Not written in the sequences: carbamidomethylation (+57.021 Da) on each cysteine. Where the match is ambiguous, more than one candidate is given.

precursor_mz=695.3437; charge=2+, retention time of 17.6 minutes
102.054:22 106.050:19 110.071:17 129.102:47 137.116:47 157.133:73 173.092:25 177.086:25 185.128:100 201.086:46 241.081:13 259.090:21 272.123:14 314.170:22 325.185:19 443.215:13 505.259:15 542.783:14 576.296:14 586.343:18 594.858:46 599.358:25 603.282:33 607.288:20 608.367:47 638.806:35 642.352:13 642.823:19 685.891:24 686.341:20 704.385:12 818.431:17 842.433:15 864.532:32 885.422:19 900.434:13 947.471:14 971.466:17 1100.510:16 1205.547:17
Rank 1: LAEEENKAKAEAS
Estimated confidence: confident
Could also be: -
Modified residues: none
Elemental formula: C57H96N16O24
Calculated mass: 1388.6783 Da
Explained intensity: 60%
Bond coverage: 11 of 12
Protein: Peptidyl-prolyl cis-trans isomerase FKBP4 (FKBP4, Q02790)
Protein's organism: Homo sapiens
Explained peaks:
102.054 22 Imm-E
106.050 19 y1
110.071 17 unassigned
129.102 47 unassigned
137.116 47 unassigned
157.133 73 a2
173.092 25 internal AE-CO
177.086 25 y2
185.128 100 b2
201.086 46 internal AE
241.081 13 internal EE-H2O
259.090 21 internal EE
272.123 14 internal AEA
314.170 22 b3
325.185 19 unassigned
443.215 13 b4
505.259 15 y5
542.783 14 b10²⁺
576.296 14 y6
586.343 18 unassigned
594.858 46 unassigned
599.358 25 unassigned
603.282 33 y11²⁺
607.288 20 unassigned
608.367 47 unassigned
638.806 35 y12²⁺
642.352 13 unassigned
642.823 19 b12²⁺
685.891 24 unassigned
686.341 20 p-H2O²⁺
704.385 12 y7
818.431 17 y8
842.433 15 unassigned
864.532 32 unassigned
885.422 19 b8
900.434 13 unassigned
947.471 14 y9
971.466 17 unassigned
1100.510 16 unassigned
1205.547 17 y11

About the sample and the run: Sample origin: Homo sapiens. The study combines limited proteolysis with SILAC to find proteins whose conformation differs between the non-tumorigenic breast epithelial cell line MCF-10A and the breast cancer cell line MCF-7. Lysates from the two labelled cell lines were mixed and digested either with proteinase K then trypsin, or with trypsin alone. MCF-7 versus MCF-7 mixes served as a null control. Experimental condition: material: cell lysate; method: SILAC, Q Exactive; silac pair: MCF-10A vs MCF-7. Acquired with HCD fragmentation.